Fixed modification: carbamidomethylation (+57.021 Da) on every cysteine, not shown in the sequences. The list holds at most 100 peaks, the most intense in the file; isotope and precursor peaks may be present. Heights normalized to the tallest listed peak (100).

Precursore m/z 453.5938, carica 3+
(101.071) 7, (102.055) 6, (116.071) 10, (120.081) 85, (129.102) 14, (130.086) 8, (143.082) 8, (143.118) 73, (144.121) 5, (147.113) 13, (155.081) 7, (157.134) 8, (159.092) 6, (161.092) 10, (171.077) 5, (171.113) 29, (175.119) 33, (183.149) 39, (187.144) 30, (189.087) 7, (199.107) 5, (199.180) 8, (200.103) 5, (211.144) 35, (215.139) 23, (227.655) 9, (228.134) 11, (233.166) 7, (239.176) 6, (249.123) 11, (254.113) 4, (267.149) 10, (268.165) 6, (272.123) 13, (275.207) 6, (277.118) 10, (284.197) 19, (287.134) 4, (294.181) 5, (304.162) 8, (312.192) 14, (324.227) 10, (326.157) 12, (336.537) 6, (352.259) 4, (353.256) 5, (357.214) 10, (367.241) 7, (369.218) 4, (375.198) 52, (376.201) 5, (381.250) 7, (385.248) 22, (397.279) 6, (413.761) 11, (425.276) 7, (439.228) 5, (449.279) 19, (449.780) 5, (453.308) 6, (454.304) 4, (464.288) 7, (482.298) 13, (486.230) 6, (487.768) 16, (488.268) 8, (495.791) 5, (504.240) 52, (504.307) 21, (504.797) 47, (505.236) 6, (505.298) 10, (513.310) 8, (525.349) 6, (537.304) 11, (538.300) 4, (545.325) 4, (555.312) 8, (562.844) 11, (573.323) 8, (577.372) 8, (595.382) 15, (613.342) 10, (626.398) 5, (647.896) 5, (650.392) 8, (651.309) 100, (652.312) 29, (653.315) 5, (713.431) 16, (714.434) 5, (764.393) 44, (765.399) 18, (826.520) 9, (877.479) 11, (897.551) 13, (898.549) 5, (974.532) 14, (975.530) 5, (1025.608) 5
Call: GLITPIIFEAER
Confidence in the match: 99%
Not ruled out: none in contention
PTMs: none | Chemical formula: C63H103N15O18 | Monoisotopic mass: 1357.7606 Da | Mass error: -0.7 ppm | Cleavages seen: 10 of 11 | Species: Psylliodes chrysocephalus
Annotation: 102.055 (imm E), 120.081 (imm F), 143.118 (a(2)), 144.121 (a(2) iso1), 171.113 (b(2)), 175.119 (y(1)), 183.149 (internal PI-CO), 187.144 (internal IT-CO), 199.107 (internal TP), 211.144 (internal PI), 215.139 (internal IT), 249.123 (internal FE-CO), 277.118 (internal FE), 284.197 (b(3)), 287.134 (y(2)-NH3), 294.181 (internal ITP-H2O), 304.162 (y(2)), 312.192 (internal ITP), 324.227 (internal PII), 326.157 (y(5)++), 375.198 (y(3)), 376.201 (y(3) iso1), 385.248 (b(4)), 425.276 (internal LITP), 454.304 (a(5)), 464.288 (b(5)-H2O), 482.298 (b(5)), 486.230 (y(4)-H2O), 487.768 (y(8)++), 488.268 (y(8)++ iso1), 504.240 (y(4)), 577.372 (b(6)-H2O), 595.382 (b(6)), 651.309 (y(5)), 652.312 (y(5) iso1), 653.315 (y(5) iso2), 764.393 (y(6)), 765.399 (y(6) iso1), 877.479 (y(7)), 974.532 (y(8)), 975.530 (y(8) iso1)

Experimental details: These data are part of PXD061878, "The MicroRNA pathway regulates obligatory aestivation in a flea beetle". The sample was prepared from Psylliodes chrysocephalus. Conditions of this sample: material: whole body, adult females (pool of 4). Digestion: trypsin. Data were collected with HCD fragmentation on Q Exactive.